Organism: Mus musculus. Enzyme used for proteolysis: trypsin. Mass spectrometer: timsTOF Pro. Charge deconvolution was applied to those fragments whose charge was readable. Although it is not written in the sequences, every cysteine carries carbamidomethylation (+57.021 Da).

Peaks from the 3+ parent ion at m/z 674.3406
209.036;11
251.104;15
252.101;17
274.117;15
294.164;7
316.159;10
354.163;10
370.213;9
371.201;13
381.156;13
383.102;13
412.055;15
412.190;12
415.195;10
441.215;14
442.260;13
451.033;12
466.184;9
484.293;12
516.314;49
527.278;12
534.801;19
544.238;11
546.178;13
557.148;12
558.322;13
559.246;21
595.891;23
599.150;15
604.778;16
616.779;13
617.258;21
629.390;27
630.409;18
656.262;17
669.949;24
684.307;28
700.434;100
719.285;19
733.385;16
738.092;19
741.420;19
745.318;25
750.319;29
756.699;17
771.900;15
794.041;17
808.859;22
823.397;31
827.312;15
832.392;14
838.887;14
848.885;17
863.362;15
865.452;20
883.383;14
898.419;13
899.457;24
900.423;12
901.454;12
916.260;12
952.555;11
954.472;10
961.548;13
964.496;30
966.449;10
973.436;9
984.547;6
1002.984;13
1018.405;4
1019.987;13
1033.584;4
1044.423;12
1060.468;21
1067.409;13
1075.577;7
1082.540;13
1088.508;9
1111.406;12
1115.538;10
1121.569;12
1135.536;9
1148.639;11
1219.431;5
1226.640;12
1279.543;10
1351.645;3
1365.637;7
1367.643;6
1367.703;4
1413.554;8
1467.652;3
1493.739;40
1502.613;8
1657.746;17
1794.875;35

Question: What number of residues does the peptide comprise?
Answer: The peptide is 17 residues long.

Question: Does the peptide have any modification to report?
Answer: Modifications to report: none.

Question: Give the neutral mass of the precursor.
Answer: Applying (m/z − 1.00728) × 3 yields 2020.000 Da.

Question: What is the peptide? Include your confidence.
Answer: IIDWKEDCNFALGQLAK [0.99]

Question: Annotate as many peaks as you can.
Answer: internal-IDW = 415.195, y4-NH3 = 442.260, y5 = 516.314, internal-DWKE = 559.246, y6 = 629.390, y7 = 700.434, y16(2+) = 954.472, y9 = 961.548, b8 = 1060.468, y10 = 1121.569, y12 = 1365.637, y13 = 1493.739, y15 = 1794.875

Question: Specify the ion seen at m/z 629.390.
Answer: The peak at m/z 629.390 is the ion y6, which here means the last 6 residues (LGQLAK), charge 1+.

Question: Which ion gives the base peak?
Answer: Peak m/z 700.434 -> y7: the last 7 residues (ALGQLAK), charge 1+.

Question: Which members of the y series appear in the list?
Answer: y5, y6, y7, y9, y10, y12, y13, y15 and y16.